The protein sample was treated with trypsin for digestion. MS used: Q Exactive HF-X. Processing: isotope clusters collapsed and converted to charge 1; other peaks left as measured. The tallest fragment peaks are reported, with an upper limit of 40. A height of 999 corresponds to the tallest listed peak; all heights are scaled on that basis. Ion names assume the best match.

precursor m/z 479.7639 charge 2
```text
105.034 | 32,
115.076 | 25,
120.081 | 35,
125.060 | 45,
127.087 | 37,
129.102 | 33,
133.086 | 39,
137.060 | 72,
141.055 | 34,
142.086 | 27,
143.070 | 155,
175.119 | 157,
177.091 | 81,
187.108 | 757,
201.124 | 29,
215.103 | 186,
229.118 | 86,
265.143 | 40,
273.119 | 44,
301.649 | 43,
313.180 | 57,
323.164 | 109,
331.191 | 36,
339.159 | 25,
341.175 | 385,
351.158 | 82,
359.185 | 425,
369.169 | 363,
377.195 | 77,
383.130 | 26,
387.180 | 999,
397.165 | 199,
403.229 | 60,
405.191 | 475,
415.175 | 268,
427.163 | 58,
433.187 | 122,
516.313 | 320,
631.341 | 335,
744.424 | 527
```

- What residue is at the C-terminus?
  The residue is arginine (R).

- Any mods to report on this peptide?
  Negative.

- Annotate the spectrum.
  y_1 175.119 | y_3 403.229 | y_4 516.313 | y_5 631.341 | y_6 744.424 | b_2 215.103 | y_2-NH3 273.119 | a_2 187.108

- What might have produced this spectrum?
  DVLDLLDR
Est. probability: 0.99
Lower-ranked matches: none close